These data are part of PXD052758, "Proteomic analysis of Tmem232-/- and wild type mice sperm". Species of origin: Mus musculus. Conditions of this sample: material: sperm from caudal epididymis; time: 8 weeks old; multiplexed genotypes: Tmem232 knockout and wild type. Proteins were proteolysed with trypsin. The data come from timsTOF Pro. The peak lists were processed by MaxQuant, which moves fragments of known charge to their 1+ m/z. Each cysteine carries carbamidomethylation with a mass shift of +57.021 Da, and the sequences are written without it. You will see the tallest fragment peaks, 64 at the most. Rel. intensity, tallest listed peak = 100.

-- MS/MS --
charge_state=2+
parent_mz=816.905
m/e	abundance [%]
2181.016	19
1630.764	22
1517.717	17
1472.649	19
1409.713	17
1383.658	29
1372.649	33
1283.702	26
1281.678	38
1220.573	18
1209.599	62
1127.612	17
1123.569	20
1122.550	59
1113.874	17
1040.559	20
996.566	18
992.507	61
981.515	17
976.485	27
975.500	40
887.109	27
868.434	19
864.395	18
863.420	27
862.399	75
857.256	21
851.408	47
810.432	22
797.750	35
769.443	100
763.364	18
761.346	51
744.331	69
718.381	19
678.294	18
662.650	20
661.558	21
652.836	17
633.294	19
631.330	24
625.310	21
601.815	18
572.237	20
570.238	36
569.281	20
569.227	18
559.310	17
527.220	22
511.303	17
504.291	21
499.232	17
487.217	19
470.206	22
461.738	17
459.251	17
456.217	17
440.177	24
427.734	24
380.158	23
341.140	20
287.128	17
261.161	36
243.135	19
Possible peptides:
1. IFYSFLTQEGNWK 99%
Theoretical neutral mass: 1631.7984 Da
Explained intensity: 25%
Bond coverage: 7 of 12
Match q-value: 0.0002
Order not fixed by the main ion series: I1-F2, E9-K13
Peak identities: 261.161 (b2), 633.294 (y5), 744.331 (y6-NH3), 761.346 (y6), 862.399 (y7), 975.500 (y8), 1122.550 (y9), 1209.599 (y10), 1372.649 (y11)